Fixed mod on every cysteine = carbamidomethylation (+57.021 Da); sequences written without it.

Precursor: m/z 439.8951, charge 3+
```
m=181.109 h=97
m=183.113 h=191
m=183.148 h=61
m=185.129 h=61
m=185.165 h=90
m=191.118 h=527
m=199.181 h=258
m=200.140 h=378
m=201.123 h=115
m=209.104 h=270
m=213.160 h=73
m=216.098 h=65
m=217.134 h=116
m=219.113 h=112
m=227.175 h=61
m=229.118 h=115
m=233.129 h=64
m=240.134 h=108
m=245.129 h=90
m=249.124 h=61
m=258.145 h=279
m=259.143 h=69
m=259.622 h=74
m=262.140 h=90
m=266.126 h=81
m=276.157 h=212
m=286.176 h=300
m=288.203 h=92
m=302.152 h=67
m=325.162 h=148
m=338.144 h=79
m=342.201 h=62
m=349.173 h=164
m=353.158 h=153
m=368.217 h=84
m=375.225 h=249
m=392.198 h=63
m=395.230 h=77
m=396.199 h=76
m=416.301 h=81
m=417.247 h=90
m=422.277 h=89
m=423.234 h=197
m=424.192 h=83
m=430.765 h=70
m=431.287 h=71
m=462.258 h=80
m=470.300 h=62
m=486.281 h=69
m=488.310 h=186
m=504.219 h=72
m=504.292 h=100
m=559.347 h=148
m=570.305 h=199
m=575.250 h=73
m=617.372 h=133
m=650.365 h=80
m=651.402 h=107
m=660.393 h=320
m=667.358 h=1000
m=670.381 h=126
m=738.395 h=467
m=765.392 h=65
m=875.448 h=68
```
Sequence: NLSGAHAPFFTR, probability 0.90
Modified residues: none; Elemental formula: C60H88N18O16; Precursor mass error: +0.7 ppm; Backbone bonds with an ion: 5 of 11; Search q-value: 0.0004; Observed mass: 1316.663 Da; Peptide ends: one end was not made by the enzyme; Residues the ladder does not order: N1-A5, F10-R12
Peak identities:
200.140: a2
216.098: internal SGA
240.134: internal LSG-H2O
258.145: internal LSG
259.143: y2-NH3
266.126: internal GAH
353.158: internal SGAH
392.198: internal PFF
423.234: y3
570.305: y4
667.358: y5
738.395: y6
875.448: y7

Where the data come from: The sample: organism: Escherichia coli prey with Bdellovibrio bacteriovorus predator; strain: B. bacteriovorus HD100 Δbd0875 on E. coli S17-1; material: empty bdelloplasts enriched by Percoll gradient; genotype: predator deletion of bd0875 (MIDAS adhesin). Cleaved with trypsin. The instrument in this experiment was Q Exactive; ions were fragmented by HCD.